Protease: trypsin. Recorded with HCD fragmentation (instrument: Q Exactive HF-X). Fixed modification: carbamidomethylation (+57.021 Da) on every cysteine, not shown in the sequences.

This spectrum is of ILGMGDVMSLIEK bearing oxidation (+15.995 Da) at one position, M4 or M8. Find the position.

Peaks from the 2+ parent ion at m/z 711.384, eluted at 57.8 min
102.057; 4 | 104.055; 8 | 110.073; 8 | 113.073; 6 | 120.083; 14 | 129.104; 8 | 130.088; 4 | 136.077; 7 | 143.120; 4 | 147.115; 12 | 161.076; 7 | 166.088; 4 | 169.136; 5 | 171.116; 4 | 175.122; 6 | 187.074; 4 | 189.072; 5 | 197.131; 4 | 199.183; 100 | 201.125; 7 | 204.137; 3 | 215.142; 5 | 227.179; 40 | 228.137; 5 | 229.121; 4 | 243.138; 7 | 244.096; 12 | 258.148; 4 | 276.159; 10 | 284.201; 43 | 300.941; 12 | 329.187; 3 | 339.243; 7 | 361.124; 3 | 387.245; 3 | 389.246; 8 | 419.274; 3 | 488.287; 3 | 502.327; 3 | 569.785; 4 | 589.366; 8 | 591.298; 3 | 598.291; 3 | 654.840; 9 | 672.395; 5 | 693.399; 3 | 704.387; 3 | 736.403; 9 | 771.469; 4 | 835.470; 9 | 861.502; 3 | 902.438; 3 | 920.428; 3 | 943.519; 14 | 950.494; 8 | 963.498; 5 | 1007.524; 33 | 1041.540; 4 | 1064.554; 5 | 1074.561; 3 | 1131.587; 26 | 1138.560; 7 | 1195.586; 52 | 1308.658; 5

The position is M8, as in ILGMGDVM[Oxidation]SLIEK. There is a fit between y6 at 736.403, y7 at 835.470 and y9 at 1007.524 and M8, and none between y6 at 736.403, y7 at 835.470 and y9 at 1007.524 and M4.

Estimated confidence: 99%
Explained peaks: 147.115 y1 +K, 276.159 y2 +E, 389.246 y3 +I, 502.327 y4 +L, 589.366 y5 +S, 736.403 y6 +M[Oxidation], 835.470 y7 +V, 950.494 y8 +D, 1007.524 y9 +G, 1138.560 y10 +M, 569.785 y10^2, 1195.586 y11 +G, 598.291 y11^2, 1308.658 y12 +L, 654.840 y12^2, 227.179 b2 +IL, 284.201 b3 +G, 920.428 b9, 129.104 y1-H2O, 130.088 y1-NH3, 258.148 y2-H2O, 771.469 y7-CH4SO, 943.519 y9-CH4SO, 1074.561 y10-CH4SO, 1131.587 y11-CH4SO, 902.438 b9-H2O, 199.183 a2, 143.120 internal LG-CO, 161.076 internal GM-CO, 171.116 internal LG, 189.072 internal GM, 201.125 internal SL, 215.142 internal IE-CO, 243.138 internal IE, 361.124 internal GMGD, 102.057 imm E, 104.055 imm M